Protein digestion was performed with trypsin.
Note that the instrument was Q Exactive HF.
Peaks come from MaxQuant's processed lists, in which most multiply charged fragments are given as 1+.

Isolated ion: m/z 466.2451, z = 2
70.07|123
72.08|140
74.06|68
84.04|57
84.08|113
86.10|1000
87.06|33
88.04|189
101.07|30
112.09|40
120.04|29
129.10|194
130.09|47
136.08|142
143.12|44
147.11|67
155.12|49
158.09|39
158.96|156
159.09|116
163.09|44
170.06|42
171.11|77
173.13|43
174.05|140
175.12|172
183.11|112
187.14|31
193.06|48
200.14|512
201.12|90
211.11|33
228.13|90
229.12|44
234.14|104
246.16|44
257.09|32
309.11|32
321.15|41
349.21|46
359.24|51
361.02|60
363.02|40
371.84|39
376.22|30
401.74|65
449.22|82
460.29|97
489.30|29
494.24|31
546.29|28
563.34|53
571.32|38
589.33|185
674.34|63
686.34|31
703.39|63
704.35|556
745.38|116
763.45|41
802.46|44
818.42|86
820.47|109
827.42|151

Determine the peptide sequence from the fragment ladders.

The precursor ion at m/z 466.2451 carries charge 2+, so its neutral mass is 930.476 Da.

y fragments, read from the C-terminus, starting with one water and one proton (19.018):
y1 175.12: +156.10 = R
y2 246.16: +71.04 = A
y3 359.24: +113.08 = L/I
y4 460.29: +101.05 = T
y5 589.33: +129.04 = E
y6 704.35: +115.02 = D
Final y -> MH+: 227.13 = a gap that fits A + R, or L/I + N, or Q + V (order open)

What the steps support is {227.13}DETLAR; they leave the rest open. Any L could be I.

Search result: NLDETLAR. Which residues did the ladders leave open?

NL accounts for the 227.13 gap (calc. 227.127).
The peptide's calculated mass is 930.477 Da.

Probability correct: 99%
Fragment ions: imm. L/I (86.10), y(6) (704.35), a(2) (200.14), imm. D (88.04), y(5) (589.33), y(1) (175.12), y(4) (460.29), b(2) (228.13), int(LD-CO) (201.12), imm. T (74.06), imm. E-H2O (84.04), y(3) (359.24), int(LD) (229.12), y(2) (246.16), imm. R-NH3 (112.09), y(1)-NH3 (158.09), y(5)-H2O (571.32), a(1) (87.06), b(2)-NH3 (211.11)